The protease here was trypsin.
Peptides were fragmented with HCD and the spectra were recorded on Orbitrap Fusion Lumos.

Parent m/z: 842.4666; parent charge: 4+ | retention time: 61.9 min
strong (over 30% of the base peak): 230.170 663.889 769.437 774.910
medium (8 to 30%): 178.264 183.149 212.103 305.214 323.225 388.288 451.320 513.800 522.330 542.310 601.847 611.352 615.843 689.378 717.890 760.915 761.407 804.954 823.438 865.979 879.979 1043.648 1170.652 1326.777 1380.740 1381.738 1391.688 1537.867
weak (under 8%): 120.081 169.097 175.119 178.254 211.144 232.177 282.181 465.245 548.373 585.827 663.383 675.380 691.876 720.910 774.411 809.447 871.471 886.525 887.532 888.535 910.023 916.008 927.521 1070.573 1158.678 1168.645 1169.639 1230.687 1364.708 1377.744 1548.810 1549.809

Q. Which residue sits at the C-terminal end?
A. Lysine (K).

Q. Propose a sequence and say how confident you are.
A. [TMTpro]-C[Carbamidomethyl]K[TMTpro]EGFFGNPLAPNPADK[TMTpro]C[Carbamidomethyl]K[TMTpro]
Chance of being right: 99%

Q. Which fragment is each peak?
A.
m/z 120.081: immonium F
m/z 169.097: internal AP
m/z 183.149: internal PL-CO
m/z 211.144: internal PL
m/z 212.103: internal NP
m/z 282.181: internal PLA
m/z 305.214: whole tag
m/z 451.320: y1
m/z 465.245: b1
m/z 513.800: b3 2+
m/z 522.330: y3 2+
m/z 542.310: b4 2+
m/z 611.352: y2
m/z 615.843: b5 2+
m/z 663.889: y6 2+
m/z 689.378: b6 2+
m/z 717.890: b7 2+
m/z 720.910: y7 2+
m/z 769.437: y8 2+
m/z 774.910: b8 2+
m/z 804.954: y9 2+
m/z 823.438: b9 2+
m/z 871.471: b10-NH3 2+
m/z 879.979: b10 2+
m/z 910.023: y11 2+
m/z 927.521: internal PNPADK[TMTpro]
m/z 1043.648: y3
m/z 1158.678: y4
m/z 1230.687: b5
m/z 1326.777: y6
m/z 1377.744: b6
m/z 1537.867: y8
m/z 1548.810: b8
m/z 1549.809: b8 iso1